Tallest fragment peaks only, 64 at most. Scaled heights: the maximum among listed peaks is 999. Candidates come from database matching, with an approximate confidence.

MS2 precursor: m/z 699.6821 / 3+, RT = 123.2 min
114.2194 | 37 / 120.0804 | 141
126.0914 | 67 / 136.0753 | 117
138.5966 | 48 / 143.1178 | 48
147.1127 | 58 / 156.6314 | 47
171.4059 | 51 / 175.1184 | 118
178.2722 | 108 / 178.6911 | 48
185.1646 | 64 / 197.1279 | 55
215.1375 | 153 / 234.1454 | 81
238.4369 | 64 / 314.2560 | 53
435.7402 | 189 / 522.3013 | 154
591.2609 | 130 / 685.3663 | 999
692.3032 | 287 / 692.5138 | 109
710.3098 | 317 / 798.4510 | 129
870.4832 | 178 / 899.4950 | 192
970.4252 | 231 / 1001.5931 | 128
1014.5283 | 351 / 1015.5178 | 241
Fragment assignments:
y1: 175.1184
y4: 522.3013
y5: 685.3663
y6: 798.4510
y7: 899.4950
y8: 1014.5283
b6: 710.3098
b8: 970.4252
b6-H2O: 692.3032
internal TI-H2O: 197.1279
internal TI: 215.1375
immonium F: 120.0804
immonium Y: 136.0753
Plausible peptides: {"EHNLDTPYLDTIYSFLR": 0.99}
Modifications: none | Calculated mass: 2096.0215 Da | Precursor mass error: +1.4 ppm | Intensity explained: 65% | Backbone bonds with an ion: 8 of 16 | Neutral mass: 2096.024 Da | Order taken from the database: E1-T6, P7-Y8, S14-L16

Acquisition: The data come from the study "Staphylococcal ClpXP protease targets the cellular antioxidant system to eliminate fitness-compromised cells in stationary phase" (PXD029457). In terms of species, the sample is from Staphylococcus aureus. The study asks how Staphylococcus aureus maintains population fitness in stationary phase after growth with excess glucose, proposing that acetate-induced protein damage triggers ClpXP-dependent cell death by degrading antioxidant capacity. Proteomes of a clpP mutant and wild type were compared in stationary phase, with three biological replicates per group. Proteolysis: trypsin. The peptides were measured on Orbitrap Fusion Lumos.